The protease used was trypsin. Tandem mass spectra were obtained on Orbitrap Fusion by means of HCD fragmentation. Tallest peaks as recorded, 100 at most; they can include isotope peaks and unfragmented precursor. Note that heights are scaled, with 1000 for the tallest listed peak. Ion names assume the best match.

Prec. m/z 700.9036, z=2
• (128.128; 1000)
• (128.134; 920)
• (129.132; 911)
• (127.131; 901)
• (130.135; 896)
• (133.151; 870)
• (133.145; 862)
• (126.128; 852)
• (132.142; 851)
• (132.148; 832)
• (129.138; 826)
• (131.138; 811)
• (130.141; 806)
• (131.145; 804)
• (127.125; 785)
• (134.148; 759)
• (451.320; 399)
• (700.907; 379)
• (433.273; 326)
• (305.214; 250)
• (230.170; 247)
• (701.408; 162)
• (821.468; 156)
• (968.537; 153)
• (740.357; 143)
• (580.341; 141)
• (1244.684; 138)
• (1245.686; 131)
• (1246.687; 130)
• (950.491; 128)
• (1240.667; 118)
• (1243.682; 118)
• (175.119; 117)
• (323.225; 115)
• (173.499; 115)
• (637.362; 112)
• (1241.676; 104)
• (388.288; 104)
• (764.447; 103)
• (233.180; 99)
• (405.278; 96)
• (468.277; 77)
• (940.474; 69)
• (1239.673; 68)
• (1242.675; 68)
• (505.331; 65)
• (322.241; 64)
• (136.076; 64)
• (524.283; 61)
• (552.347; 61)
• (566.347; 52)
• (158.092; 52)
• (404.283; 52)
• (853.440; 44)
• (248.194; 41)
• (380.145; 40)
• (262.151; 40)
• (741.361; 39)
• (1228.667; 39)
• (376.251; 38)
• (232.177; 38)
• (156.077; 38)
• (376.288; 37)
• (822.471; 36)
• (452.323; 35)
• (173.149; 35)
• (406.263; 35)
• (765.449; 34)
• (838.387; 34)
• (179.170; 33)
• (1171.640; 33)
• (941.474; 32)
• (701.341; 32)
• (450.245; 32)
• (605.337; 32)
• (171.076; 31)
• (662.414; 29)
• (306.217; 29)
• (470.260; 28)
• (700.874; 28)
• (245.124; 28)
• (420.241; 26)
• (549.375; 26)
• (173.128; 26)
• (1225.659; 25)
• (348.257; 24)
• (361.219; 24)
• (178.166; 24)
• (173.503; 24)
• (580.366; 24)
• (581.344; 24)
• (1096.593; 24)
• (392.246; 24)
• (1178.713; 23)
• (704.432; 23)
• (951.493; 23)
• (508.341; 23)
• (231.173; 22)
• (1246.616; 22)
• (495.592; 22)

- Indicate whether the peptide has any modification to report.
  Reportable modification: yes; a TMTpro tag on the N-terminus and a TMTpro tag on K7.

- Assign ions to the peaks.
  451.32 y1, 566.35 y2, 764.45 y4, 821.47 y5, 968.54 y6, 433.27 b1, 580.34 b2, 637.36 b3, 950.49 b6, 405.28 a1, 552.35 a2, 700.91 prec++, 305.21 cleaved tag, 126.13 reporter, 127.13 reporter, 127.13 reporter, 128.13 reporter, 128.13 reporter, 129.13 reporter, 129.14 reporter, 130.14 reporter, 130.14 reporter, 131.14 reporter, 131.15 reporter, 132.14 reporter, 132.15 reporter, 133.15 reporter, 133.15 reporter, 134.15 reporter, 306.22 cleaved tag 13C, 452.32 y1 13C, 581.34 b2 13C, 701.41 prec++ 13C, 765.45 y4 13C, 822.47 y5 13C, 951.49 b6 13C

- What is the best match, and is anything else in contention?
  [TMTpro]-QFGPTDK[TMTpro]
Confidence: strong, 90%

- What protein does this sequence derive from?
  Peroxisomal acyl-coenzyme A oxidase 3 (Acox3, Q63448), residues 335 to 341.

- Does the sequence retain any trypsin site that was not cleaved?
  Count: 0.

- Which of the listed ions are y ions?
  y1, y2, y4, y5 and y6.

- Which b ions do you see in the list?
  b1, b2, b3 and b6.